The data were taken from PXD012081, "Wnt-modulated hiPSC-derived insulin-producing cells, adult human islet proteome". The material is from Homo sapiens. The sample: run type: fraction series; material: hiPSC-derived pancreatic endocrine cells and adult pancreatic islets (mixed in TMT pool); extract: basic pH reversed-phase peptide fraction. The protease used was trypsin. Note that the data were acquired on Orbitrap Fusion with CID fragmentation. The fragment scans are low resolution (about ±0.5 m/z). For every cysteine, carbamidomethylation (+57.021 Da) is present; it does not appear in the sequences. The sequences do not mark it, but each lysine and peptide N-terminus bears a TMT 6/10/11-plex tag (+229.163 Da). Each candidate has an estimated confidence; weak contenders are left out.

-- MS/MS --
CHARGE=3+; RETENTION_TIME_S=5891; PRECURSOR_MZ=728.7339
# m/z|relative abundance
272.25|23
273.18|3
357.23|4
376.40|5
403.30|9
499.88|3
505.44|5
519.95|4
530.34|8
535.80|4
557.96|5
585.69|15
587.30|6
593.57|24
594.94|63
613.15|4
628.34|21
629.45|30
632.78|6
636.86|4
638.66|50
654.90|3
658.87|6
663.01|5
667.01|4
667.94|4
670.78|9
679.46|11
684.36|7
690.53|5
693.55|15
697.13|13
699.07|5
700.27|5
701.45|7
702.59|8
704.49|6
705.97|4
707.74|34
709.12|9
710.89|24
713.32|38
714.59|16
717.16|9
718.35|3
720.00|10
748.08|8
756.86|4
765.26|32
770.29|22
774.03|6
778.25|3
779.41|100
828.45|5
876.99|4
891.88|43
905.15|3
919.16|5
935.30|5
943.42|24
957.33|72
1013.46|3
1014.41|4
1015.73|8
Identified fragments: -
Leading candidate: no peptide assigned
Neutral mass: 2183.180 Da